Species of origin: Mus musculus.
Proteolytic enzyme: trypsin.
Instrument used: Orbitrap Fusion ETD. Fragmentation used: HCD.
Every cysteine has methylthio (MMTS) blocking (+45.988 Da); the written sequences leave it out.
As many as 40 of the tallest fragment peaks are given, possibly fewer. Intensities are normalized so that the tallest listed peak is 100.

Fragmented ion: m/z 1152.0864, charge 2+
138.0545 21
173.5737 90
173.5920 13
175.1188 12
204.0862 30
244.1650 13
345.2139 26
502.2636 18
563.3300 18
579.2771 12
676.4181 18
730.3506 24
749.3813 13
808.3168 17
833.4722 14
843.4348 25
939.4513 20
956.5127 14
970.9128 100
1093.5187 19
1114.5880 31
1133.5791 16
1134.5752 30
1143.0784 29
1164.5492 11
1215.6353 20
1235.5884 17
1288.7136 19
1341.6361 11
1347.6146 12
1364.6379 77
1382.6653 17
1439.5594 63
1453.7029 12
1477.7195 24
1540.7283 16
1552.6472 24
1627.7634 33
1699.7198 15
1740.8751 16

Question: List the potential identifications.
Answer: ALALGHLSSAFAASQEAVTSSER, probability 0.99

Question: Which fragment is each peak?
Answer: 175.1188 [y1 +R] | 579.2771 [y5] | 749.3813 [y7 +AV] | 1093.5187 [y10 +SQE] | 1164.5492 [y11 +A] | 1235.5884 [y12 +A] | 1382.6653 [y13 +F] | 1453.7029 [y14 +A] | 1540.7283 [y15 +S] | 1627.7634 [y16 +S] | 939.4513 [y18 2+ +HL] | 563.3300 [b6] | 676.4181 [b7 +L] | 1364.6379 [y13-H2O] | 1143.0784 [p-H2O 2+]

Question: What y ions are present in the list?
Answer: y1, y5, y7, y10, y11, y12, y13, y14, y15, y16 and y18.